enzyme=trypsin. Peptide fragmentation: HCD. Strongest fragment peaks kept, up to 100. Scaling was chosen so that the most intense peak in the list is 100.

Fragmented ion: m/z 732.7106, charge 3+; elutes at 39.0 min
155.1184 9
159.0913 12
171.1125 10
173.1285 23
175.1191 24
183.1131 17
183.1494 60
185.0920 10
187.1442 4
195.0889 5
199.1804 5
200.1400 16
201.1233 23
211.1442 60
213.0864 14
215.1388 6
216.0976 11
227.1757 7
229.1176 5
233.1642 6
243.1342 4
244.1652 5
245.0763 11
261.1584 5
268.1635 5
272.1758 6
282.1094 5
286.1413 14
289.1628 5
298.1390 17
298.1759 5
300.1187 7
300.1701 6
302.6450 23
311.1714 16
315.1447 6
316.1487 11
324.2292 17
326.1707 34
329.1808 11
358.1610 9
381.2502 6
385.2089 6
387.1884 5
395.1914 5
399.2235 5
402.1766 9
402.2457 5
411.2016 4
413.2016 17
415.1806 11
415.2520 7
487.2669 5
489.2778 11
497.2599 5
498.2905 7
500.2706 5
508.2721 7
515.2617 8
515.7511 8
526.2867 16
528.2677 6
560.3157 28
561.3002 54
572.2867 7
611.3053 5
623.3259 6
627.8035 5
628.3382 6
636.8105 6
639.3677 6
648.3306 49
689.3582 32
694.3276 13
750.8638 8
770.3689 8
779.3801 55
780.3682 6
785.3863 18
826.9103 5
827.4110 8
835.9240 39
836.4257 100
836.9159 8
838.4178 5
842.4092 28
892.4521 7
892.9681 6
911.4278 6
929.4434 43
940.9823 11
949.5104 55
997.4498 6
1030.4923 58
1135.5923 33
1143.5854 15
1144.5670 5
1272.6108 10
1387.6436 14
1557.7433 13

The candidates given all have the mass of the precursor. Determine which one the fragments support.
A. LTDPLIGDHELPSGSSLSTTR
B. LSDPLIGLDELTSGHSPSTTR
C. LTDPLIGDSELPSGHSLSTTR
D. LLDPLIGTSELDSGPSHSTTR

B.

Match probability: 0.99
Explained peaks: 183.1494 PL-CO internal, 211.1442 PL internal, 1030.4923 y10, 779.3801 y15^2, 561.3002 y5, 648.3306 y6, 929.4434 y9, 835.9240 y16^2, 326.1707 DPL internal, 842.4092 y8, 175.1191 y1, 201.1233 b2, 173.1285 a2, 785.3863 y7, 413.2016 b4, 324.2292 PLI internal, 183.1131 b2-H2O, 298.1390 b3-H2O, 526.2867 b5, 1143.5854 y11, 1387.6436 y13, 213.0864 DP internal, 286.1413 GLD internal, 1557.7433 y15, 694.3276 y13^2, 415.1806 GLDE internal, 940.9823 y18^2, 245.0763 DE internal, 316.1487 b3, 1272.6108 y12, 171.1125 IG internal, 185.0920 SP internal, 358.1610 LDE internal, 750.8638 y14^2, 770.3689 y15-H2O^2, 515.7511 y10^2, 827.4110 y16-NH3^2, 498.2905 a5, 572.2867 y11^2, 227.1757 LI internal, 300.1187 SDP internal, 892.4521 y17^2, 508.2721 b5-H2O, 639.3677 b6, 911.4278 y9-H2O, 636.8105 y12^2, 385.2089 a4, 381.2502 PLIG internal, 215.1388 LT internal, 199.1804 LI-CO internal, 826.9103 y16-H2O^2, 395.1914 b4-H2O, 195.0889 GH internal, 229.1176 LD internal, 282.1094 SDP-H2O internal, 399.2235 IGLD internal, 627.8035 y12-H2O^2, 387.1884 PSTT internal, 187.1442 LT-CO internal, 243.1342 EL internal